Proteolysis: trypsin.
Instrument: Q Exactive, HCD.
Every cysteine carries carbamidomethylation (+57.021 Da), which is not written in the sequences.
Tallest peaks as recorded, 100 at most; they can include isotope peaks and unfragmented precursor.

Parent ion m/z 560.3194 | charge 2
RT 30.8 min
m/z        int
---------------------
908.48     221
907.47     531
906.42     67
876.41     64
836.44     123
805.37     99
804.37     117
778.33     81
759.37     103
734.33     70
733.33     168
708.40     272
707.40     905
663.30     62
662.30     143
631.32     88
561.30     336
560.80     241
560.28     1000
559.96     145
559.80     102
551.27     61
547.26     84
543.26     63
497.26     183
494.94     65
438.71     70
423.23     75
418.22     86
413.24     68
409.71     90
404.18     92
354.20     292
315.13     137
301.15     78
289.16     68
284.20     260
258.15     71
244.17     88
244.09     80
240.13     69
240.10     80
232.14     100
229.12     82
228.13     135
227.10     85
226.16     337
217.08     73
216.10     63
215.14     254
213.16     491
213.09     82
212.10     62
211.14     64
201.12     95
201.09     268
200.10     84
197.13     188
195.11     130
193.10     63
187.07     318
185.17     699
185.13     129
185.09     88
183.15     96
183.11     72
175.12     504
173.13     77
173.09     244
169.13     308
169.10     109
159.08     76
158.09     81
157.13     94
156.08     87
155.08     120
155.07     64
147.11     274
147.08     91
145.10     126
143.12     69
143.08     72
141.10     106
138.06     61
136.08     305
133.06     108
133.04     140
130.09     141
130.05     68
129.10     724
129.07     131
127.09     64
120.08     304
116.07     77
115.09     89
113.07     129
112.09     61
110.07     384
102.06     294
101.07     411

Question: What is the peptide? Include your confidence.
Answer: VIAEPLGGAHR (near certain)

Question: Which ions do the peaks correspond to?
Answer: y(1) (175.12) | y(5) (497.26) | y(7) (707.40) | y(7)++ (354.20) | y(8) (836.44) | y(9) (907.47) | b(2) (213.16) | b(3) (284.20) | b(4) (413.24) | y(1)-NH3 (158.09) | y(8)-H2O++ (409.71) | a(2) (185.17) | int(LGG) (228.13) | E immonium (102.06) | H immonium (110.07) | R-NH3 immonium (112.09) | y(7) iso1 (708.40) | y(9) iso1 (908.48)

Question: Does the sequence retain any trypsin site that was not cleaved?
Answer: No missed sites.

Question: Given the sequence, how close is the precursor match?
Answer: Using the theoretical m/z of 560.3171, one obtains an error of +4.1 ppm.

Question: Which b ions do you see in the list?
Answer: b2, b3 and b4.